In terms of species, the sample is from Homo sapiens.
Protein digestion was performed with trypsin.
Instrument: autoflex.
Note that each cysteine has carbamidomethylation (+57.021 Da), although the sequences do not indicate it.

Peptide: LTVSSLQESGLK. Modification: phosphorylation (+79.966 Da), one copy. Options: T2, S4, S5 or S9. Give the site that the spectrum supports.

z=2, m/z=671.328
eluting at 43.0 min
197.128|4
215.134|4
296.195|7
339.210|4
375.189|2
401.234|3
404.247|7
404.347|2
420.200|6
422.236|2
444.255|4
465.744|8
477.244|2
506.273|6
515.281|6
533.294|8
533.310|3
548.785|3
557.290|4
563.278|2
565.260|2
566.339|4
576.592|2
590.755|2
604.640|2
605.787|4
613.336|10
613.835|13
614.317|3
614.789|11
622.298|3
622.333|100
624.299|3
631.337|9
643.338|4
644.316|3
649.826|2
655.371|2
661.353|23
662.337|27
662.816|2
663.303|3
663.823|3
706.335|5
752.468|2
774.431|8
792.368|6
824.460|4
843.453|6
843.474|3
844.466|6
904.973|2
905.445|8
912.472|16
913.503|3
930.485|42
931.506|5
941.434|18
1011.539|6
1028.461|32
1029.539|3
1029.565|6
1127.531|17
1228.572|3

The site turns out to be S5: LTVSS(+79.97)LQESGLK. There is a fit between b4 at 401.234 and y8 at 941.434 and S5, and none between b4 at 401.234 and y8 at 941.434 and S4. Putting the modification on S5 matches y8 at 941.434, y9 at 1028.461 and y10 at 1127.531; putting it on T2 does not. For y5 at 533.294, y6 at 661.353 and y7 at 774.431, S5 gives a match and placement on S9 gives none.

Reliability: very strong, 99%
Assignments: 197.128 (b2-H2O), 215.134 (b2), 296.195 (b3-H2O), 401.234 (b4), 404.247 (y4), 422.236 (y8-H3PO4++), 465.744 (y9-H3PO4++), 515.281 (y5-H2O), 533.294 (y5), 605.787 (y11-H2O++), 614.789 (y11++), 622.333 (prec-H3PO4++), 643.338 (y6-H2O), 644.316 (y6-NH3), 661.353 (y6), 662.337 (prec-H2O++), 662.816 (prec-NH3++), 663.303 (b6-H2O), 774.431 (y7), 843.453 (y8-H3PO4), 930.485 (y9-H3PO4), 941.434 (y8), 1028.461 (y9), 1029.565 (y10-H3PO4), 1127.531 (y10), 1228.572 (y11)